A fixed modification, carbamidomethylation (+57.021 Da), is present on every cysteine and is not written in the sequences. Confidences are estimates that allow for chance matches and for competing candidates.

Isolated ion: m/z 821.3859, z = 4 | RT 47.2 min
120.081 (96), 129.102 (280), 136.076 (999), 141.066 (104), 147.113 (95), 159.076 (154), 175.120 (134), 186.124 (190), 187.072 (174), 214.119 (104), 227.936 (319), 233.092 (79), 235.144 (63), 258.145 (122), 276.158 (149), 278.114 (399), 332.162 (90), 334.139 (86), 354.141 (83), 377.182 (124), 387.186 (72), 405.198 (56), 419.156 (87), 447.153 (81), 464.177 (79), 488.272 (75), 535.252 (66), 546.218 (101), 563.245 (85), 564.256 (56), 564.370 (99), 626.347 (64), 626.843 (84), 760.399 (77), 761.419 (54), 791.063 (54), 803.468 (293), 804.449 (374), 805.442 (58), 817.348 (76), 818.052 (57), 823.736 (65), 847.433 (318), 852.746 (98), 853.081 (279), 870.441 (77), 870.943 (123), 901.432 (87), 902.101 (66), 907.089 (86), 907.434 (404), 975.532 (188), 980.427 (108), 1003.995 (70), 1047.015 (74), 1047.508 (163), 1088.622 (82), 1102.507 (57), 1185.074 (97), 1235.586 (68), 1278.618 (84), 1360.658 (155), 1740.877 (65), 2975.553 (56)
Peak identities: 147.113 = y1 +K, 276.158 = y2 +E, 405.198 = y3 +E, 760.399 = y6 +LEI, 847.433 = y7 +S, 975.532 = y8 +K, 488.272 = y8++, 1088.622 = y9 +L, 626.347 = y10++ +Y, 870.441 = y14++, 1047.015 = y17++ +SHE, 823.736 = y20+++ +TFQ, 1278.618 = y21++ +S, 852.746 = y21+++, 907.089 = y22+++ +Y, 187.072 = b2 +GE, 464.177 = b4 +YN, 563.245 = b5 +V, 129.102 = y1-H2O, 258.145 = y2-H2O, 387.186 = y3-H2O, 1102.507 = y18-NH3++, 447.153 = b4-NH3, 546.218 = b5-NH3, 159.076 = a2, 535.252 = a5, 186.124 = NV-CO internal, 214.119 = NV internal, 278.114 = YN internal, 354.141 = SHE internal, 377.182 = YNV internal, 120.081 = immonium F, 136.076 = immonium Y, 626.843 = y10++ M+1, 853.081 = y21+++ M+1, 870.943 = y14++ M+1, 1047.508 = y17++ M+1
Suggested sequence: GEYNVYSTFQSHEPEFDYLKSLEIEEK via the M+1 peak
How sure: likely, 70%
Alternative assignments: GEYNVYSTFQ(+0.98)SHEPEFDYLKSLEIEEK - long shot, 10%

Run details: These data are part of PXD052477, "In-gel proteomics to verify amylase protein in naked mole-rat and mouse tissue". Species listed for the study: Mus musculus and Heterocephalus glaber. Sample details: extract: in-gel tryptic digest. Digestion: trypsin. These are HCD spectra acquired on Orbitrap Exploris 480.